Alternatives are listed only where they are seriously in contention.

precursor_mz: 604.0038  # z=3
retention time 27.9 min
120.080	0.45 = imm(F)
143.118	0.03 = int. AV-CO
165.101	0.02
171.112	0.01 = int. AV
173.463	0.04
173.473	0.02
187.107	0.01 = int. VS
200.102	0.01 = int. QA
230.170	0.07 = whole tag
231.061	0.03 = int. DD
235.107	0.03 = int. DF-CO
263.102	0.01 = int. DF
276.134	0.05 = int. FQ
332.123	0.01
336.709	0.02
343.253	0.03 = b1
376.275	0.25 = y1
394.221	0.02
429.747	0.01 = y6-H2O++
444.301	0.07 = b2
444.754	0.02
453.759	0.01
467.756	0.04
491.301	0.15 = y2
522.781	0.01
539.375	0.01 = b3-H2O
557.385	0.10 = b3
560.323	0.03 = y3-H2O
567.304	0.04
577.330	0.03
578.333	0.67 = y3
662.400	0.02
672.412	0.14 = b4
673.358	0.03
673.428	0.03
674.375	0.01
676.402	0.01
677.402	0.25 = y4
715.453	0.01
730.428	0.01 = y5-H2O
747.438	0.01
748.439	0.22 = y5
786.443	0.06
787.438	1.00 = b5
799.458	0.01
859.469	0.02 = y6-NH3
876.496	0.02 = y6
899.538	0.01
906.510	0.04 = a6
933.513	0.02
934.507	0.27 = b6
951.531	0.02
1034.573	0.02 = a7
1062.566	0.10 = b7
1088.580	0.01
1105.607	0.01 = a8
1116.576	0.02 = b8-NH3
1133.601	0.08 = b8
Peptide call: [TMT6plex]-LTIDDFQAVSDK[TMT6plex]
Est. probability: 0.99
Lower-ranked matches: nothing close
Mods: a TMT 6/10/11-plex tag on the N-terminus and a TMT 6/10/11-plex tag on K12
Chemical formula: C75[13C]8H134N16[15N]2O26
Share of listed intensity explained: 89%
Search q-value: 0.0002
Source protein: dihydroxy-acid dehydratase (CTHT_0068400, G0SH22)
Species: Chaetomium thermophilum

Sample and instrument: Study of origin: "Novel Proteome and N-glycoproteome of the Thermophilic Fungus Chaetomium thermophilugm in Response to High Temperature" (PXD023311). Organism: Thermochaetoides thermophila. The sample: strain: CGMCC 3.17990; material: mycelium; medium: CCM medium; time: 3 days growth; temperature: 30, 50 and 55 °C mixed in one TMT set; fraction: 15. Proteolysis: trypsin. Precursors were fragmented using HCD; instrument: Q Exactive Plus.